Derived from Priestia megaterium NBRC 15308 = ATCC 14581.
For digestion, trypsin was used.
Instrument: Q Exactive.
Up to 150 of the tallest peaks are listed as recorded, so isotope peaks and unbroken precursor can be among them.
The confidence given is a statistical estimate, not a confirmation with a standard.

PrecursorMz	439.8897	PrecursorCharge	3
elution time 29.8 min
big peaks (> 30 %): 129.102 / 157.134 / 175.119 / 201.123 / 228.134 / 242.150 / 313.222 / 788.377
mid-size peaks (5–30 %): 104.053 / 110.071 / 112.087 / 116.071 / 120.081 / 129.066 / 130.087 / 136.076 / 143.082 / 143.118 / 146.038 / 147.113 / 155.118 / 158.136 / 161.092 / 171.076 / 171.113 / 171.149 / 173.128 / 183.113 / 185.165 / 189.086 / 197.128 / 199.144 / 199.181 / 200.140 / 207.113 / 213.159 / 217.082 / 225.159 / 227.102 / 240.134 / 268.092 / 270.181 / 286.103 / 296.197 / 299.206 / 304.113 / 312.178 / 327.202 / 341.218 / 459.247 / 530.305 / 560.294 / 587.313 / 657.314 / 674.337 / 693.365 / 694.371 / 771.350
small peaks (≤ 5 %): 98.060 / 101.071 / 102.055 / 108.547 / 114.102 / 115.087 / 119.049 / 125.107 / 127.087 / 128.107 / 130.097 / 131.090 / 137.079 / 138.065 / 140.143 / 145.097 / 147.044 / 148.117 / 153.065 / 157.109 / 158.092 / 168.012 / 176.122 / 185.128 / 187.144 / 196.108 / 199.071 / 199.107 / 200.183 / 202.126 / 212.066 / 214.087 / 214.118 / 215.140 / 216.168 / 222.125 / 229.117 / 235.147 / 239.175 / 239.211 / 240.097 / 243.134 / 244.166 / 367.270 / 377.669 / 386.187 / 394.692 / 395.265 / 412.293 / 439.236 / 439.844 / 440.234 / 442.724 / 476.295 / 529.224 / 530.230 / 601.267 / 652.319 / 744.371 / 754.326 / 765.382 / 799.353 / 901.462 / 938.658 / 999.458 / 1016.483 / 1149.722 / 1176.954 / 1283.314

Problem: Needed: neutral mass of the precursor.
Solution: Take the m/z, subtract 1.00728, multiply what remains by 3, and you get 1316.647 Da.

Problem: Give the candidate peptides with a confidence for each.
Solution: ISTDINNTFHR
ID confidence: 99%

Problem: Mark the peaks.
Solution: y1 (175.119) | y2 (312.178) | y3 (459.247) | y4 (560.294) | y5 (674.337) | y6 (788.377) | y6²⁺ (394.692) | y7 (901.462) | y8 (1016.483) | b2 (201.123) | y1-H2O (157.109) | y1-NH3 (158.092) | y5-NH3 (657.314) | y6-NH3 (771.350) | y7-NH3²⁺ (442.724) | y8-NH3 (999.458) | b2-H2O (183.113) | a2 (173.128) | STD-H2O internal (286.103) | STD internal (304.113) | H immonium (110.071) | R-NH3 immonium (112.087) | F immonium (120.081) | y1 M+1 (176.122) | b2 M+1 (202.126)

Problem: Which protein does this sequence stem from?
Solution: HAD hydrolase, IIB family protein (BG04_3587, A0A0B6AU65), residues 52 to 62.

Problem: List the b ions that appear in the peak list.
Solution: b2.

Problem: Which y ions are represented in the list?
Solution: y1, y2, y3, y4, y5, y6, y7 and y8.

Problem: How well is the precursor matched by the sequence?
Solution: Taking 439.8897 as the calculated m/z, the error equals 0.0 ppm.